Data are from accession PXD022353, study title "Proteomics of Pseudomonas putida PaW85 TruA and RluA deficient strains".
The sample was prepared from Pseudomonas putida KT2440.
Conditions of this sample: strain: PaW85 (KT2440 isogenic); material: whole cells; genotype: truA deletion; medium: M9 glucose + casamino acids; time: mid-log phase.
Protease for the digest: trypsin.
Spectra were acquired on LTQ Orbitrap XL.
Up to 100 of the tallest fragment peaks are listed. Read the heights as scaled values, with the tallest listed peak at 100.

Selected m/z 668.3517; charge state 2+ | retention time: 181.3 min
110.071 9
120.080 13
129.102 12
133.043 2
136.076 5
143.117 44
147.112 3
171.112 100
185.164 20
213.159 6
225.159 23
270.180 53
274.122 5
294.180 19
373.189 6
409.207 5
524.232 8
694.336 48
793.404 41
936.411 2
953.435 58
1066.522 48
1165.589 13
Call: VAVLC[Carbamidomethyl]VGLDDFK, probability 50% / VAVIC[Carbamidomethyl]VGLDDFK, probability 50%
Explained peaks, assuming the first: {"imm(F)": 120.08, "y1-H2O+": 129.10, "imm(C(cam))": 133.04, "a2+": 143.12, "y1+": 147.11, "b2+": 171.11, "internal VL-CO": 185.16, "internal VL": 213.16, "b3+": 270.18, "internal LC[Carbamidomethyl]": 274.12, "y2+": 294.18, "internal VLC[Carbamidomethyl]": 373.19, "y3+": 409.21, "y4+": 524.23, "y6+": 694.34, "y7+": 793.40, "y8-NH3+": 936.41, "y8+": 953.44, "y9+": 1066.52, "y10+": 1165.59}